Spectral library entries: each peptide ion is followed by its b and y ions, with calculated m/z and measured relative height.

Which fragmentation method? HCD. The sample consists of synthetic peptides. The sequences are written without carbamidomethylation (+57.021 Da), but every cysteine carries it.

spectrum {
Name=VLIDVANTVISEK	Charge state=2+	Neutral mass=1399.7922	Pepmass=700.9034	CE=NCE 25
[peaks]
147.113 ... 3 = y1
213.160 ... 92 = b2
276.155 ... 2 = y2
326.244 ... 13 = b3
363.187 ... 28 = y3
441.271 ... 25 = b4
476.271 ... 13 = y4
480.772 ... 4 = y9++
540.339 ... 12 = b5
575.340 ... 6 = y5
594.827 ... 30 = y11++
611.376 ... 6 = b6
651.369 ... 6 = y12++
676.388 ... 8 = y6
725.419 ... 1 = b7
790.430 ... 33 = y7
826.467 ... 4 = b8
861.468 ... 84 = y8
925.535 ... 3 = b9
960.536 ... 36 = y9
1038.619 ... 3 = b10
1075.563 ... 100 = y10
1188.647 ... 84 = y11
1301.731 ... 4 = y12
}

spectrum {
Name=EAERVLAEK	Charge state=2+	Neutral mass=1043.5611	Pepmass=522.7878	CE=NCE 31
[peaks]
147.113 ... 62 = y1
201.087 ... 10 = b2
276.155 ... 18 = y2
347.193 ... 19 = y3
458.267 ... 13 = y8++
486.231 ... 12 = b4
559.345 ... 10 = y5
585.299 ... 11 = b5
698.383 ... 37 = b6
769.420 ... 78 = b7
844.489 ... 10 = y7
898.463 ... 100 = b8
}

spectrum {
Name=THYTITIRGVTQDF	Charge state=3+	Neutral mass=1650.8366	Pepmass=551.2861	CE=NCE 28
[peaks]
166.086 ... 100 = y1
239.114 ... 62 = b2
281.113 ... 37 = y2
402.177 ... 25 = b3
468.251 ... 2 = y8++
493.775 ... 8 = b8++
503.225 ... 11 = b4
510.219 ... 2 = y4
522.285 ... 9 = b9++
571.819 ... 42 = b10++
616.309 ... 7 = b5
622.343 ... 32 = b11++
686.373 ... 27 = b12++
717.357 ... 6 = b6
743.886 ... 67 = b13++
935.495 ... 2 = y8
1142.632 ... 2 = b10
1243.679 ... 2 = b11
1250.674 ... 2 = y11
}

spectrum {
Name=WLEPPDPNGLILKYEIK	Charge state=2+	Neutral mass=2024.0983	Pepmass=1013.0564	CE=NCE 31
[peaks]
147.113 ... 6 = y1
260.197 ... 12 = y2
300.171 ... 17 = b2
389.239 ... 5 = y3
429.213 ... 6 = b3
526.266 ... 1 = b4
552.303 ... 10 = y4
644.387 ... 12 = y11++
680.398 ... 7 = y5
701.901 ... 2 = y12++
750.427 ... 7 = y13++
793.482 ... 8 = y6
798.953 ... 100 = y14++
863.475 ... 1 = y15++
883.462 ... 1 = b15++
906.566 ... 4 = y7
1076.671 ... 3 = y9
1287.767 ... 24 = y11
1402.794 ... 2 = y12
1499.847 ... 7 = y13
1596.900 ... 11 = y14
}

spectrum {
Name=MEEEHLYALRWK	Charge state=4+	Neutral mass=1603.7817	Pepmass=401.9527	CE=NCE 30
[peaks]
147.113 ... 14 = y1
261.090 ... 8 = b2
301.692 ... 10 = y4++
333.192 ... 8 = y2
337.211 ... 25 = y5++
362.878 ... 15 = y8+++
405.893 ... 3 = y9+++
418.742 ... 44 = y6++
475.285 ... 35 = y7++
489.293 ... 30 = y3
543.814 ... 44 = y8++
602.377 ... 66 = y4
608.335 ... 18 = y9++
672.857 ... 13 = y10++
673.414 ... 100 = y5
836.478 ... 61 = y6
949.562 ... 24 = y7
}

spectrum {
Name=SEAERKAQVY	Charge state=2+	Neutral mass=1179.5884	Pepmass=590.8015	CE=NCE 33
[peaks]
182.081 ... 39 = y1
217.082 ... 100 = b2
281.150 ... 27 = y2
288.119 ... 18 = b3
386.701 ... 13 = b7++
450.730 ... 35 = b8++
482.764 ... 37 = y8++
500.265 ... 58 = b9++
547.285 ... 8 = y9++
573.263 ... 15 = b5
701.358 ... 19 = b6
764.441 ... 18 = y6
772.395 ... 37 = b7
893.484 ... 15 = y7
900.453 ... 76 = b8
964.521 ... 44 = y8
999.522 ... 13 = b9
}

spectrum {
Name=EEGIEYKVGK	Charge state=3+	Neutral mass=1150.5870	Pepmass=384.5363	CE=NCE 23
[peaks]
147.113 ... 2 = y1
204.134 ... 7 = y2
216.152 ... 3 = y4++
259.092 ... 2 = b2
297.684 ... 23 = y5++
303.203 ... 8 = y3
362.205 ... 40 = y6++
418.747 ... 10 = y7++
431.298 ... 5 = y4
447.258 ... 100 = y8++
511.779 ... 5 = y9++
594.361 ... 14 = y5
723.404 ... 27 = y6
}

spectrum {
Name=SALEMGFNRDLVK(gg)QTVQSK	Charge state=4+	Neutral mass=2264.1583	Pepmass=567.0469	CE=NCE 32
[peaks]
147.113 ... 32 = y1
159.076 ... 81 = b2
234.145 ... 28 = y2
272.160 ... 23 = b3
362.203 ... 37 = y3
401.203 ... 10 = b4
461.272 ... 27 = y4
466.762 ... 24 = y7++
562.320 ... 64 = y5
622.328 ... 11 = y15+++
690.378 ... 60 = y6
765.423 ... 22 = y12++
838.958 ... 16 = y13++
867.468 ... 100 = y14++
932.516 ... 45 = y7
932.989 ... 77 = y15++
997.510 ... 25 = y16++
}

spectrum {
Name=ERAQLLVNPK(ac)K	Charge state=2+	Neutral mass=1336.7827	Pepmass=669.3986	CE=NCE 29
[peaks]
147.113 ... 18 = y1
286.151 ... 3 = b2
317.218 ... 9 = y2
356.211 ... 1 = b6++
405.745 ... 3 = b7++
414.271 ... 86 = y3
462.767 ... 2 = b8++
485.247 ... 4 = b4
511.293 ... 10 = b9++
528.314 ... 26 = y4
596.346 ... 3 = b10++
598.331 ... 8 = b5
604.877 ... 20 = y10++
627.382 ... 7 = y5
711.415 ... 18 = b6
740.466 ... 7 = y6
810.483 ... 43 = b7
853.551 ... 3 = y7
924.526 ... 100 = b8
1021.579 ... 3 = b9
1052.646 ... 5 = y9
1191.684 ... 26 = b10
}

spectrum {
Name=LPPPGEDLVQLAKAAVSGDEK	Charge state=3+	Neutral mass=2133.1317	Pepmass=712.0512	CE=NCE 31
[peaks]
147.113 ... 3 = y1
211.144 ... 21 = b2
276.155 ... 9 = y2
308.197 ... 3 = b3
448.204 ... 2 = y4
452.740 ... 2 = y9++
488.259 ... 1 = y10++
535.236 ... 6 = y5
544.801 ... 1 = y11++
634.304 ... 4 = y6
705.341 ... 6 = y7
706.341 ... 4 = b7
714.906 ... 2 = y14++
776.378 ... 10 = y8
819.425 ... 2 = b8
865.452 ... 4 = y17++
904.473 ... 6 = y9
913.978 ... 29 = y18++
962.505 ... 100 = y19++
975.511 ... 5 = y10
1011.031 ... 2 = y20++
1046.552 ... 2 = b10
1088.595 ... 2 = y11
1216.653 ... 2 = y12
1428.806 ... 2 = y14
}